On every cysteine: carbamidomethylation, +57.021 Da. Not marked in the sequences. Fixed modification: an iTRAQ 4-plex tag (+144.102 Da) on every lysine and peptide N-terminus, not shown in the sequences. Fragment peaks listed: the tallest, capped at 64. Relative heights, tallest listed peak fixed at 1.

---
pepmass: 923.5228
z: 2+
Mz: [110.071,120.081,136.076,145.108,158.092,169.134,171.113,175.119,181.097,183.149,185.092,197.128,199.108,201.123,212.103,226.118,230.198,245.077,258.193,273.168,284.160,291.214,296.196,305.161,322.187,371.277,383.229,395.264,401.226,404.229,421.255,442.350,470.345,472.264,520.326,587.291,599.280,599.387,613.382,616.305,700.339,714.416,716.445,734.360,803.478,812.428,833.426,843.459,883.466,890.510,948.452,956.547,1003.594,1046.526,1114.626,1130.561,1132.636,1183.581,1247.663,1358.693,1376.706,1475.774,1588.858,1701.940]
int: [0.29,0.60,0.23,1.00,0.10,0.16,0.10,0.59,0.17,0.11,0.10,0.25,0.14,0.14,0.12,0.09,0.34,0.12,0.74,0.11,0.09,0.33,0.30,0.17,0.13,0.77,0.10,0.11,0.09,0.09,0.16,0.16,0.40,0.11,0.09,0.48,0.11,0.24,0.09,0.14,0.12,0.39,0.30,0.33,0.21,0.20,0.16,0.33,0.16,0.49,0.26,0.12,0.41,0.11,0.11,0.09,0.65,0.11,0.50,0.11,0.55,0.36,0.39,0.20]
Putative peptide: ILVEDELSSPVVVFR, probability 0.99
PTMs: only the fixed ones; Mass error: -3.2 ppm; Cleavages seen: 13 of 14; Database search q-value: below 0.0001; From protein: Pyridoxal-dependent decarboxylase domain-containing protein 1 (Pdxdc1, Q99K01); Protein positions: 379-393; Taxon: Mus musculus; Observed mass: 1845.031 Da; Residues whose order the peaks leave open: P10-V11
Peak labels: 175.119 = y1; 322.187 = y2; 421.255 = y3; 520.326 = y4; 716.445 = y6; 803.478 = y7; 890.510 = y8; 1003.594 = y9; 1132.636 = y10; 1247.663 = y11; 1376.706 = y12; 1475.774 = y13; 1588.858 = y14; 258.193 = b1; 371.277 = b2; 470.345 = b3; 599.387 = b4; 714.416 = b5; 843.459 = b6; 956.547 = b7; 158.092 = y1-NH3; 305.161 = y2-NH3; 404.229 = y3-NH3; 1114.626 = y10-H2O; 1358.693 = y12-H2O; 230.198 = a1; 442.350 = a3; 169.134 = int. PV-CO; 185.092 = int. SP; 197.128 = int. PV; 201.123 = int. LS; 245.077 = int. ED; 284.160 = int. SPV; 296.196 = int. PVV; 383.229 = int. SPVV; 395.264 = int. PVVV; 120.081 = Imm-F; 145.108 = intact tag

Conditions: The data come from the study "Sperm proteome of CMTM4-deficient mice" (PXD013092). Source organism: Mus musculus. The sample: material: sperm; itraq mix: Cmtm4 knockout and wild type. The digest was prepared with trypsin. Mass spectrometer used: Q Exactive.